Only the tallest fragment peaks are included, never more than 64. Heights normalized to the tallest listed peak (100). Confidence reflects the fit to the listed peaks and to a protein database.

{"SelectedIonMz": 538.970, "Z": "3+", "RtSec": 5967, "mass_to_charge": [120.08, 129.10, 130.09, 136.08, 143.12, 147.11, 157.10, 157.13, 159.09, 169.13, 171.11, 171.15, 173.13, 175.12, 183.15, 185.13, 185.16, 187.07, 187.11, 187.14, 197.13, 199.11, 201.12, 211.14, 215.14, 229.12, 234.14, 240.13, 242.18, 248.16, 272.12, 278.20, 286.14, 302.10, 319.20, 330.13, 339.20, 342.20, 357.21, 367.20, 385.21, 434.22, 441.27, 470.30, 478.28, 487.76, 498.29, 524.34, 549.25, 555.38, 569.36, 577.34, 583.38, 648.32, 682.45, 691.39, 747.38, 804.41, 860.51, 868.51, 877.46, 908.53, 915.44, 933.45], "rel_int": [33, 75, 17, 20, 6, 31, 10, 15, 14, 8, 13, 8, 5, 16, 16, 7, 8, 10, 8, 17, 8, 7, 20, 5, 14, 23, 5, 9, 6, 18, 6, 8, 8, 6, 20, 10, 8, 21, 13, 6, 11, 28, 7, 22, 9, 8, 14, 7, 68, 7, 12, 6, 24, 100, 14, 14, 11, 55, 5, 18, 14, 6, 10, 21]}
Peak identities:
| m/z | ion |
|---|---|
| 648.32 | y(6) |
| 129.10 | y(1)-H2O |
| 549.25 | y(5) |
| 804.41 | y(8) |
| 147.11 | y(1) |
| 434.22 | y(4) |
| 583.38 | b(5) |
| 229.12 | internal DL |
| 470.30 | b(4) |
| 933.45 | y(9) |
| 342.20 | internal DLL |
| 201.12 | internal DL-CO |
| 319.20 | y(3) |
| 248.16 | y(2) |
| 868.51 | b(8) |
| 130.09 | y(1)-NH3 |
| 682.45 | b(6) |
| 357.21 | b(3) |
| 747.38 | y(7) |
| 385.21 | internal VEGV |
| 915.44 | y(9)-H2O |
| 157.10 | internal GV |
| 187.07 | internal EG |
| 330.13 | internal VDD |
| 339.20 | b(3)-H2O |
| 286.14 | internal VEG |
| 555.38 | a(5) |
| 441.27 | internal DLLV |
| 302.10 | internal DDA |
| 242.18 | b(2) |
Peptide matches:
1. IKDLLVEGVVDDATK [0.99]
Formula: C71H123N17O25; Theoretical neutral mass: 1613.8876 Da; Bond coverage: 13 of 14; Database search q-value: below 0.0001; From protein: Serpin B6 (LOC115569722, A0A671Z2S3); Residues: 208-222; Protein's organism: Sparus aurata; Precursor neutral mass: 1613.888 Da; Order taken from the database: I1-K2

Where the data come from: Species of origin: Sparus aurata. Sample conditions: material: skin mucus; treatment: hypoxia. The protease here was trypsin. The data come from Q Exactive.